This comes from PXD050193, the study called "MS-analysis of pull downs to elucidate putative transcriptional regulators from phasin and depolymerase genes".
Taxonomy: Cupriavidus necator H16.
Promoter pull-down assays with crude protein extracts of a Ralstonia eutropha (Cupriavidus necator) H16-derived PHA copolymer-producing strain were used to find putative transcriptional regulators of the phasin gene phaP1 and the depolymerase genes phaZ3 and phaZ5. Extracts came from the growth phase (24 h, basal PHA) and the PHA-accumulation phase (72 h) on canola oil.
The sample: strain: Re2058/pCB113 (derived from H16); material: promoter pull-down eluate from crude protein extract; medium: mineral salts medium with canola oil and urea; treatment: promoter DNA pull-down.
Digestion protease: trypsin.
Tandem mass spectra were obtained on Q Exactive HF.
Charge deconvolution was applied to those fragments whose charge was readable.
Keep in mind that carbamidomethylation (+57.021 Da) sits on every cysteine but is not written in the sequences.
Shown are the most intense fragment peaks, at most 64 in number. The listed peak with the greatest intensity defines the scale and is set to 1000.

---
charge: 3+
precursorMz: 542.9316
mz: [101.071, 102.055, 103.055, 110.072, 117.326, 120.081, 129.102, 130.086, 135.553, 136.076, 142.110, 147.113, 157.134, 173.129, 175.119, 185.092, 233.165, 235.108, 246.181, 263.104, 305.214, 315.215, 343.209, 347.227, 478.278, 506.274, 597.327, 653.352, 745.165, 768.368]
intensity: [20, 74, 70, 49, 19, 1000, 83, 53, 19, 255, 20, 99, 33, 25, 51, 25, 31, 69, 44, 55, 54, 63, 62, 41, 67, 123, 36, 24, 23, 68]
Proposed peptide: RSVYFDFDSYTVK, near certain
Chemical formula: C76H107N17O23
Theoretical neutral mass: 1625.7726 Da
Mass error: +0.2 ppm
Explained intensity: 80%
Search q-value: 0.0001
Source protein: Peptidoglycan-associated lipoprotein (opcL, Q0K7W6)
Position in protein: 64-76
Matched peaks:
ion	m/z
immonium F	120.081
immonium Y	136.076
b(4)	506.274
y(1)	147.113
y(1)-18	129.102
FD-28 internal	235.108
b(6)	768.368
a(4)	478.278
a(3)	315.215
b(3)	343.209
FD internal	263.104
y(1)-17	130.086
y(2)	246.181
y(3)	347.227
y(5)	597.327